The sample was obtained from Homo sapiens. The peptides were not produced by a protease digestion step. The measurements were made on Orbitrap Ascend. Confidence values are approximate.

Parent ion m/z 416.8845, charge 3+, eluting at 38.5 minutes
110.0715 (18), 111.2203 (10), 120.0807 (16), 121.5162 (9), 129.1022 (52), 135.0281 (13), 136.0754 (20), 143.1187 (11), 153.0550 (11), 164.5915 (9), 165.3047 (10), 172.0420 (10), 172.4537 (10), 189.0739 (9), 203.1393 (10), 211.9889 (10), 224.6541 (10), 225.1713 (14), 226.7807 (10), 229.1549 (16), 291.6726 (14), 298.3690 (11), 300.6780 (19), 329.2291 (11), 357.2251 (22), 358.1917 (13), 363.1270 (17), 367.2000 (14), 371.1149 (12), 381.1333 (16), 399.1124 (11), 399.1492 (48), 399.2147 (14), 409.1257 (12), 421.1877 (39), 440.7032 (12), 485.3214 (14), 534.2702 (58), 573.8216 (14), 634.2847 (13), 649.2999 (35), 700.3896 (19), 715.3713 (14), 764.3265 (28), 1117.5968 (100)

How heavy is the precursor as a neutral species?
In daltons, 1247.632, from (m/z − 1.00728) × 3.

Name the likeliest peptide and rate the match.
1. RLSKDDIDRM [99%]

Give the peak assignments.
b5-18^2 = 291.6726, b5^2 = 300.6780, a3 = 329.2291, b3 = 357.2251, b6^2 = 358.1917, y3 = 421.1877, b4 = 485.3214, y4 = 534.2702, y5 = 649.2999, b6 = 715.3713, y6 = 764.3265

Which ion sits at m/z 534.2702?
It is y4 at m/z 534.2702: the last 4 residues (IDRM), charge 1+.

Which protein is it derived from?
Heat shock-related 70 kDa protein 2 (HSPA2, P54652), residues 512 to 521.